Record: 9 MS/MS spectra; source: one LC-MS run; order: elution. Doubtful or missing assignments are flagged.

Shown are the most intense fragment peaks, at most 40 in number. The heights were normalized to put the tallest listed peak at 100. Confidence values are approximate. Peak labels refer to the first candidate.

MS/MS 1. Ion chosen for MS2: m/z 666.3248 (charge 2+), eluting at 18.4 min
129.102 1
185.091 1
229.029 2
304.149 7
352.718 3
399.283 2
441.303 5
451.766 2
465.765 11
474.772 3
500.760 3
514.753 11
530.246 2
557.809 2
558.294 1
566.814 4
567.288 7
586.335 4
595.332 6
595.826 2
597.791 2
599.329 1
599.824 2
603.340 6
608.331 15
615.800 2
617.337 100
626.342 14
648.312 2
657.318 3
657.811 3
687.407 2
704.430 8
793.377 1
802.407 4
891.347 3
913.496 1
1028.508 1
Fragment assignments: precursor-98^2 at 617.337; b8^2 at 514.753; b8-98^2 at 465.765; b6-98 at 704.430; y3 at 304.149; b3 at 441.303; b6 at 802.407; b6-98^2 at 352.718; precursor-18^2 at 657.318; y8 at 891.347; precursor-17^2 at 657.811; y5 at 530.246; b10-18^2 at 597.791; b10-98^2 at 557.809; b8 at 1028.508; y8-98 at 793.377; internal PS at 185.091
Proposed peptide: KRRPPS[+79.9663]PEPST [0.85]

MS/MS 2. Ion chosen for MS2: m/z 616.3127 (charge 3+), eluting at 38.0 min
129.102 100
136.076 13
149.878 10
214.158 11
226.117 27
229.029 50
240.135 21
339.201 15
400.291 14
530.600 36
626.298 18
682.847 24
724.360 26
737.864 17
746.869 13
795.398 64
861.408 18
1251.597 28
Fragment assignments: y14^2 at 795.398; y14^3 at 530.600; y11 at 1251.597; internal PQ at 226.117; y6 at 724.360; y12^2 at 682.847; b2-18 at 240.135; y11^2 at 626.298; y7 at 861.408; y13-18^2 at 737.864; internal PQI at 339.201; y13^2 at 746.869; imm(Y) at 136.076
Proposed peptide: KEPQISTTTHYN[+0.9840]RIGT [0.80]

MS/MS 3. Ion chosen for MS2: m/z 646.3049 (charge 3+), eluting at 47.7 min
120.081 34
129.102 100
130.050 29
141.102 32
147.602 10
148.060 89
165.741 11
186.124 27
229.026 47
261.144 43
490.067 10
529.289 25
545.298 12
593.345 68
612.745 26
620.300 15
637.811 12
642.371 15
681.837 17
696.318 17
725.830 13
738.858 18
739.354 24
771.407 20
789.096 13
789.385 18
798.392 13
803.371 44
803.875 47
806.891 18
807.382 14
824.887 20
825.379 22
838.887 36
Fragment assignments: y1 at 148.060; b13^2 isotope at 803.875; b13^2 at 803.371; y2 at 261.144; b14^2 at 838.887; y1-18 at 130.050; b4 at 529.289; b12^2 isotope at 739.354; b12^2 at 738.858; b11^2 at 681.837; b5 at 642.371
Proposed peptide: KTLE[+57.0215]IEAC[+57.0215]RGM[+15.9949]NEALE [0.15]; [+57.0215]-KTLEIEAC[+57.0215]RGM[+15.9949]NEALE [0.15]; K[+57.0215]TLEIEAC[+57.0215]RGM[+15.9949]NEALE [0.10]

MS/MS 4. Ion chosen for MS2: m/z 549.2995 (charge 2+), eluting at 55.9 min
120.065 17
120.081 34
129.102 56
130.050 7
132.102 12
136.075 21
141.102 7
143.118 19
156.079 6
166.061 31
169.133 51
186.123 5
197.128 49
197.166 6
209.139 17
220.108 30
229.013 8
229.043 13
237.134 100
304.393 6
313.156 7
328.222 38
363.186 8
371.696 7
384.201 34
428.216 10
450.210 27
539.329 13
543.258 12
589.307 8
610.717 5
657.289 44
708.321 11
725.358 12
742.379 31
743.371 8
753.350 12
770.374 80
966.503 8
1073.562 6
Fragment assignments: b7 at 770.374; b6 at 657.289; y3 at 328.222; a7 at 742.379; b7-17 at 753.350; b5 at 543.258; y1 at 132.102; b9 at 966.503; b2 at 186.123
Proposed peptide: KGGQD[+57.0215]NIPVL [0.40]; K[+57.0215]GGQDNIPVL [0.15]; [+57.0215]-KGGQDNIPVL [0.15]

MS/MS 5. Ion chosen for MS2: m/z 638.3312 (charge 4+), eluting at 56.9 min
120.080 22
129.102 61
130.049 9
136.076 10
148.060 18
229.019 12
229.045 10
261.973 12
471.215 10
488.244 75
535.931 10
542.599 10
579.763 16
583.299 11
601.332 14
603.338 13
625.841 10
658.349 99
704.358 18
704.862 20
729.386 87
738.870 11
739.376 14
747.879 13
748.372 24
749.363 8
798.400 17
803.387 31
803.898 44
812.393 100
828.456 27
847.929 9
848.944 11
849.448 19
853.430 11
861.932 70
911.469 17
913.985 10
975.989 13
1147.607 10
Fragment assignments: b14^2 at 812.393; y6 at 658.349; y7 at 729.386; y4 at 488.244; b15^2 at 861.932; b14-17^2 at 803.898; b14-18^2 at 803.387; y8 at 828.456; b12^2 isotope at 704.862; b12^2 at 704.358; b16^2 at 911.469; b13-17^2 at 739.376; y5 at 601.332; b13^2 at 747.879; b13-18^2 at 738.870; b15-17^2 at 853.430; b10^2 at 583.299; y4-17 at 471.215
Proposed peptide: KILRGQDHC[+57.0215]GIESEVVAGIPRTD [0.90]

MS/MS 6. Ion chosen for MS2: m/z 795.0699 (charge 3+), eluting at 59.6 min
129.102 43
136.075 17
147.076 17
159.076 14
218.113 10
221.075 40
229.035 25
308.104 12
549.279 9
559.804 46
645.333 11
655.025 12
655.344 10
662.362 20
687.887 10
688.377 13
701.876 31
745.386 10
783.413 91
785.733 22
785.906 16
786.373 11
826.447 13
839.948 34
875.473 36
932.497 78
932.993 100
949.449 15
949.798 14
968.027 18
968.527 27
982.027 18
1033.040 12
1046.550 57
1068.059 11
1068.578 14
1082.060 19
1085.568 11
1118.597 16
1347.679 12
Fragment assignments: b16^2 isotope at 932.993; b13^2 at 783.413; b16^2 at 932.497; b18^2 at 1046.550; b9^2 at 559.804; y2 at 221.075; b15^2 at 875.473; b14^2 at 839.948; b12^2 at 701.876; b19^2 at 1082.060; b17^2 at 982.027; imm(Y) at 136.075; b9 at 1118.597; internal AS at 159.076; b11^2 at 645.333
Proposed peptide: KRRFVSQTN[+0.9840]GNLYIANVEASD [0.95]

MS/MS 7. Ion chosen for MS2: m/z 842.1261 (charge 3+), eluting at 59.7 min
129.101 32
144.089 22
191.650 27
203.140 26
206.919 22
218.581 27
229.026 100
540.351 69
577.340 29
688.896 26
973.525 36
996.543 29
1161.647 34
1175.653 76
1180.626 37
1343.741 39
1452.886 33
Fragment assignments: y12 at 1175.653; b6 at 540.351; y14 at 1343.741; b14 at 1180.626; b12 at 996.543; y2 at 203.140
Proposed peptide: KAVAGLPSGSAGPSPAPSPARQPPAALA at M+1 [0.60]

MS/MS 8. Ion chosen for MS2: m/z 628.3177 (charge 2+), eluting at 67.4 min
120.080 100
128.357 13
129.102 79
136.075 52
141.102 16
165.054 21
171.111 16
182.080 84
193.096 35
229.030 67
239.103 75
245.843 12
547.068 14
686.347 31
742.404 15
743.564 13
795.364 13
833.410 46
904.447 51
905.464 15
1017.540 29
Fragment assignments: imm(F) at 120.080; y1 at 182.080; y2 at 239.103; imm(Y) at 136.075; b8 at 904.447; b7 at 833.410; b6 at 686.347; b9 at 1017.540; internal LG at 171.111
Proposed peptide: KLSQNN[+0.9840]FALGY [0.45]; KLSQN[+0.9840]NFALGY [0.40]; KLSQ[+0.9840]NNFALGY [0.10]

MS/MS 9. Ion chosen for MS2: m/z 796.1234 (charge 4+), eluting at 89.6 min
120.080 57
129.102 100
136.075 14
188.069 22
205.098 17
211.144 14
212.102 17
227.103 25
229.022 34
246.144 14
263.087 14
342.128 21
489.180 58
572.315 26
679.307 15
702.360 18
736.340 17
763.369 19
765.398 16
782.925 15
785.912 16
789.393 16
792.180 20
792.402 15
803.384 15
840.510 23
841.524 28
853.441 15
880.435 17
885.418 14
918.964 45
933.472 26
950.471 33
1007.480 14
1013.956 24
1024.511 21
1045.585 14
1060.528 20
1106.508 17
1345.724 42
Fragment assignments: y4 at 489.180; imm(F) at 120.080; b8 at 933.472; b10^2 at 572.315; b17^2 at 1013.956; internal PED at 342.128; b6 at 763.369; b12^2 at 702.360; b7-17 at 803.384; y2 at 263.087; imm(Y) at 136.075
Proposed peptide: KYREAN[+0.9840]GLPIMESNC[+57.0215]FDPSKIQLPEDE [0.85]

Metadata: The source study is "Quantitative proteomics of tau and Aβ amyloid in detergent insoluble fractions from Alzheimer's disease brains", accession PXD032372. Organism(s): Homo sapiens. Experimental condition: material: frontal cortex; clinical group: Alzheimer's disease. The sample was digested using Lys-N. Note that the data were acquired on Orbitrap Eclipse with HCD fragmentation.